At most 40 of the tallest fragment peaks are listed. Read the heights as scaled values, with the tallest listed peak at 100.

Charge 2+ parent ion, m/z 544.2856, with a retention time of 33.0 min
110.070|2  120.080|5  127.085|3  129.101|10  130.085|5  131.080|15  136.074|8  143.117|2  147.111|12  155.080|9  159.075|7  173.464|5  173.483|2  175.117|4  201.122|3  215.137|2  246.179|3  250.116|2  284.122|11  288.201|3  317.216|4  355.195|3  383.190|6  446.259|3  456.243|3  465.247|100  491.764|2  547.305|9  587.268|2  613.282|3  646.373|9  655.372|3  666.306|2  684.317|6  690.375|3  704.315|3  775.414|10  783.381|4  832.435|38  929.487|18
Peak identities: y1 +K (147.111); y2 +V (246.179); y3 +A (317.216); y4 +E (446.259); y5 +T (547.305); y6 +V (646.373); y7 +E (775.414); y8 +G (832.435); y9 +P (929.487); y9++ (465.247); b2 +SA (159.075); y1-H2O (129.101); y1-NH3 (130.085); y9-H2O++ (456.243); y10-H2O++ (491.764); a2 (131.080); internal PG-CO (127.085); internal PG (155.080); internal VT (201.122); internal PGE (284.122); internal PGEV (383.190); internal PGEVTE (613.282)
Suggested sequence: SAPGEVTEAVK
Match confidence: 99%
Modifications: none
Elemental formula: C46H78N12O18
Calculated monoisotopic mass: 1086.5557 Da
Error: +0.9 ppm
Explained intensity: 82%
Backbone bonds with an ion: 9 of 10
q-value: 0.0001
Observed mass: 1086.557 Da

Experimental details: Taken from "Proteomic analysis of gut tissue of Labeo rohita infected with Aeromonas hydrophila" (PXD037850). The specimen is from Labeo rohita. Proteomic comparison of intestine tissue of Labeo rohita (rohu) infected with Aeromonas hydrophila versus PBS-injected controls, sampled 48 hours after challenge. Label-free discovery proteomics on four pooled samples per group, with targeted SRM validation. Sample details: material: intestine tissue; treatment: vehicle (PBS injection); time: 48 hours post infection. The peptides result from digestion with trypsin. Tandem mass spectra were obtained on Orbitrap Fusion by means of HCD fragmentation.